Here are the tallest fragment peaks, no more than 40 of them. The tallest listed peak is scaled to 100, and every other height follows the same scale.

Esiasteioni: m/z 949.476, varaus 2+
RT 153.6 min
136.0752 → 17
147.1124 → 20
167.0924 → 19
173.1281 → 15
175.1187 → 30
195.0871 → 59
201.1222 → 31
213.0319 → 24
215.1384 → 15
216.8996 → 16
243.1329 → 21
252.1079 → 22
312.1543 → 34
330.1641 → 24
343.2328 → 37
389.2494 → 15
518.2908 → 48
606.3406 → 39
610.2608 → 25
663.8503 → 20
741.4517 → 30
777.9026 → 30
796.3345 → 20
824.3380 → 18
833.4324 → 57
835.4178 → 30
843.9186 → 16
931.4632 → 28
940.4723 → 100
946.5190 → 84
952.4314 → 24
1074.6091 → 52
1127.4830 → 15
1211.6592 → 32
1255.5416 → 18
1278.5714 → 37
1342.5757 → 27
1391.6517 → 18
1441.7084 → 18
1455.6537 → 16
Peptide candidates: {"EVDLDDHKLSLDELTR": "99%"}
Mods: none; Molecular formula: C80H132N22O31; Intensity explained: 55%; Measured neutral mass: 1896.937 Da; Order not fixed by the main ion series: E1-V2, S10-D12, L14-T15
Fragment matches:
136.0752 → 17 "none"
147.1124 → 20 "none"
167.0924 → 19 "none"
173.1281 → 15 "none"
175.1187 → 30 "y1"
195.0871 → 59 "none"
201.1222 → 31 "a2"
213.0319 → 24 "none"
215.1384 → 15 "internal LT"
216.8996 → 16 "none"
243.1329 → 21 "internal EL"
252.1079 → 22 "none"
312.1543 → 34 "none"
330.1641 → 24 "none"
343.2328 → 37 "none"
389.2494 → 15 "y3"
518.2908 → 48 "y4"
606.3406 → 39 "y10++"
610.2608 → 25 "none"
663.8503 → 20 "y11++"
741.4517 → 30 "none"
777.9026 → 30 "y13++"
796.3345 → 20 "none"
824.3380 → 18 "b7"
833.4324 → 57 "y7"
835.4178 → 30 "y14++"
843.9186 → 16 "none"
931.4632 → 28 "none"
940.4723 → 100 "prec-H2O++"
946.5190 → 84 "y8"
952.4314 → 24 "b8"
1074.6091 → 52 "y9"
1127.4830 → 15 "none"
1211.6592 → 32 "y10"
1255.5416 → 18 "none"
1278.5714 → 37 "none"
1342.5757 → 27 "none"
1391.6517 → 18 "none"
1441.7084 → 18 "y12"
1455.6537 → 16 "none"

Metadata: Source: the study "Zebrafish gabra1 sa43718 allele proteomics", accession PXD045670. Sampled organism(s): Danio rerio. Sample details: material: whole brain homogenate. The peptides come from proteins digested with trypsin. Which instrument? Q Exactive.